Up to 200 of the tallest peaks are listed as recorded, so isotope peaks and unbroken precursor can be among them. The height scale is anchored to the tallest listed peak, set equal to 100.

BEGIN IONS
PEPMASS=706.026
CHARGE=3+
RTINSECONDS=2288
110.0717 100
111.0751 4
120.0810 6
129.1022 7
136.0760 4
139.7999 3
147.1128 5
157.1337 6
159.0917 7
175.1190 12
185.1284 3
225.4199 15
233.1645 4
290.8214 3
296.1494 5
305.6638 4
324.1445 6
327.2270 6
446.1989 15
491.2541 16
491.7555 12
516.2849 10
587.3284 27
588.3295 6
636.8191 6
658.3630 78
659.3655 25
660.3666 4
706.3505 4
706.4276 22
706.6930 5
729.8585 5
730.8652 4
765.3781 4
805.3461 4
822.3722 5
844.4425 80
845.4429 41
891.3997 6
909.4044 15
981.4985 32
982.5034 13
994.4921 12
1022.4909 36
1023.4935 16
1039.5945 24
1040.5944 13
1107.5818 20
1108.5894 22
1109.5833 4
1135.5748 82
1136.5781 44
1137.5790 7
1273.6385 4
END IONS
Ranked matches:
  [Gln->pyro-Glu]-QPDRENVSLLHWAAINNR (99%)
Elemental formula: C92H142N30O28 | Theoretical neutral mass: 2115.0610 Da | Share of listed intensity explained: 85% | Cleavages seen: 9 of 17 | Taxon: Mus musculus | Residues whose order the peaks leave open: Q1-V7, I15-N17
Peaks accounted for:
- 110.0717: H immonium
- 111.0751: H immonium isotope
- 157.1337: int(AI-CO)
- 159.0917: W immonium
- 175.1190: y1
- 185.1284: int(AI)
- 296.1494: int(HW-CO)
- 324.1445: int(HW)
- 446.1989: b8-H2O^2+
- 491.2541: y8^2+
- 491.7555: y8^2+ isotope
- 516.2849: y4
- 587.3284: y5
- 588.3295: y5 isotope
- 636.8191: b11^2+
- 658.3630: y6
- 659.3655: y6 isotope
- 660.3666: y6 2nd isotope
- 729.8585: b12^2+
- 765.3781: b13^2+
- 805.3461: b7-NH3
- 822.3722: b7
- 844.4425: y7
- 845.4429: y7 isotope
- 891.3997: b8-H2O
- 909.4044: b8
- 981.4985: y8
- 982.5034: y8 isotope
- 994.4921: a9
- 1022.4909: b9
- 1023.4935: b9 isotope
- 1107.5818: a10
- 1108.5894: a10 isotope
- 1109.5833: a10 2nd isotope
- 1135.5748: b10
- 1136.5781: b10 isotope
- 1137.5790: b10 2nd isotope

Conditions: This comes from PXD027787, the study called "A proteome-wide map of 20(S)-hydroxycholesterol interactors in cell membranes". The sample was prepared from Mus musculus. Conditions of this sample: strain: NIH3T3; material: cell lysate; extract: biotinylated 20(S)-hydroxycholesterol probe pulldown. For digestion, trypsin was used. Fragmented by HCD.